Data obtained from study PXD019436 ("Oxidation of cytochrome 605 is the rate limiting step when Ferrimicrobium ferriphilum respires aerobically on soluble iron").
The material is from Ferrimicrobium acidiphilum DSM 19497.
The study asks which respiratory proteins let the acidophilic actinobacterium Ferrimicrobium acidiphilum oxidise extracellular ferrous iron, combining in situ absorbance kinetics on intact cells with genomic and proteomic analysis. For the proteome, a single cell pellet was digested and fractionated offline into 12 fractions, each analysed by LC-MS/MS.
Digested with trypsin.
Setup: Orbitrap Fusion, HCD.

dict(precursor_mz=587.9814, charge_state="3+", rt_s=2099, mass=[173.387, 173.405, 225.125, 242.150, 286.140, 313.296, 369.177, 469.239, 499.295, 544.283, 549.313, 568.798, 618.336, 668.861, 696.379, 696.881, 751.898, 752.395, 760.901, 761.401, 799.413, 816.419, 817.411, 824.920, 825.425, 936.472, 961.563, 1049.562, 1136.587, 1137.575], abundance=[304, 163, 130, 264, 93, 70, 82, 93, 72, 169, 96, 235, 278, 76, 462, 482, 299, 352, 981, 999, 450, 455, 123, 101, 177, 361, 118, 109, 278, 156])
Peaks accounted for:
m/z 549.313: y5
m/z 799.413: y7 +SY
m/z 936.472: y8 +H
m/z 1049.562: y9 +L
m/z 1136.587: y10 +S
m/z 568.798: y10^2
m/z 618.336: y11^2 +V
m/z 696.379: y13^2 +GV
m/z 760.901: y14^2 +E
m/z 824.920: y15^2 +Q
m/z 242.150: b2 +IQ
m/z 751.898: y14-H2O^2
m/z 752.395: y14-NH3^2
m/z 816.419: y15-NH3^2
m/z 225.125: b2-NH3
m/z 286.140: int. EGV
m/z 696.881: y13^2+i
m/z 761.401: y14^2+i
m/z 825.425: y15^2+i
Putative peptide: IQEGVVSLHSYGGIFR 99%
Molecular formula: C80H124N22O23; Matched intensity: 82%; Backbone bonds with an ion: 9 of 15; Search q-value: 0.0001; From protein: Putative propionyl-CoA carboxylase beta chain 5 (accD52, A0A0D8FUH9); Organism: Ferrimicrobium acidiphilum